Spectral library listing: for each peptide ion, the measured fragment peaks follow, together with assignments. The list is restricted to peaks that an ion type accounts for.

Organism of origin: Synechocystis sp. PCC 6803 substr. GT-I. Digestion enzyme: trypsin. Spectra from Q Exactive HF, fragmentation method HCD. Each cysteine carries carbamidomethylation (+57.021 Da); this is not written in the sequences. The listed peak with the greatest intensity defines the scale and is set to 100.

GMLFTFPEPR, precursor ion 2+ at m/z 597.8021
86.097	100	imm L/I
104.053	6	imm M
120.081	39	imm F
161.074	36	a2
175.119	7	y1
189.069	57	b2
221.128	7	internal FT-CO
233.165	19	internal LF-CO
249.123	9	internal FT
255.145	12	y2-NH3
261.159	12	internal LF
272.172	62	y2
302.153	37	b3
323.171	7	y5++
498.267	73	y4
645.336	45	y5
746.383	98	y6
875.443	6	y7-H2O
893.452	74	y7
1006.537	20	y8
Probability correct: 99%

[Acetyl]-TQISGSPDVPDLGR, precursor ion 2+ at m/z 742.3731
175.119	4	y1
201.124	5	internal IS
213.087	4	internal PD
214.155	4	internal QI-CO
232.141	7	y2
242.150	4	internal QI
254.114	100	b2-H2O
272.124	44	b2
312.155	5	internal PDV
345.225	25	y3
357.214	9	a3
385.208	42	b3
434.728	3	y8++
454.231	5	b4-H2O
472.241	15	b4
511.252	10	b5-H2O
557.304	47	y5
616.294	4	b6
656.373	33	y6
868.452	57	y8
955.485	13	y9
994.490	4	y10-H2O
1012.506	40	y10
1081.527	9	y11-H2O
1099.538	66	y11
1212.622	12	y12
Probability correct: 99%

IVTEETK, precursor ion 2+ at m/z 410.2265
72.082	35	imm V
86.097	100	imm L/I
130.086	2	y1-NH3
147.113	4	y1
173.129	4	internal VT-CO
185.165	59	a2
201.124	3	internal VT
213.160	16	b2
230.149	2	y2-H2O
231.098	8	internal TE
248.160	19	y2
359.193	5	y3-H2O
360.141	9	internal TEE
377.202	2	y3
607.293	30	y5
706.359	3	y6
Probability correct: 99%

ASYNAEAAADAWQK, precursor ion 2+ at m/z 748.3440
131.082	6	a2
136.076	100	imm Y
147.113	10	y1
159.077	8	b2
159.092	8	imm W
186.087	10	internal NA
223.108	7	internal SY-CO
251.103	7	internal SY
257.161	7	y2-H2O
258.145	11	y2-NH3
275.172	16	y2
278.114	33	internal YN
304.129	24	b3-H2O
315.128	6	internal NAE
349.151	11	internal YNA
365.146	8	internal SYN
418.171	6	b4-H2O
419.155	7	b4-NH3
436.182	14	b4
444.188	8	internal ADAW
461.250	24	y3
490.191	8	b5-NH3
507.221	17	b5
532.289	27	y4
619.236	7	b6-NH3
647.315	18	y5
718.352	36	y6
789.389	56	y7
860.426	73	y8
971.458	10	y9-H2O
989.469	58	y9
1060.506	41	y10
1157.523	7	y11-NH3
1174.551	25	y11
Probability correct: 99%

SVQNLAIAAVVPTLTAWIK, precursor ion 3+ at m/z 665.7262
159.113	19	a2
171.113	6	internal AV
187.108	8	b2
199.108	6	internal PT
446.276	8	y3
465.277	28	y8++
484.277	7	internal PTLTA
517.314	6	y4
542.293	6	b5
595.320	6	b6-H2O
596.303	4	b6-NH3
613.330	11	b6
618.362	8	y5
670.355	13	internal PTLTAW
708.404	4	b7-H2O
726.414	10	b7
731.445	10	y6
779.441	5	b8-H2O
780.432	5	b8-NH3
797.452	13	b8
832.493	11	y7
850.478	7	b9-H2O
851.467	9	b9-NH3
868.489	21	b9
911.535	5	y8-H2O
929.546	100	y8
967.557	5	b10
1028.614	11	y9
Probability correct: 99%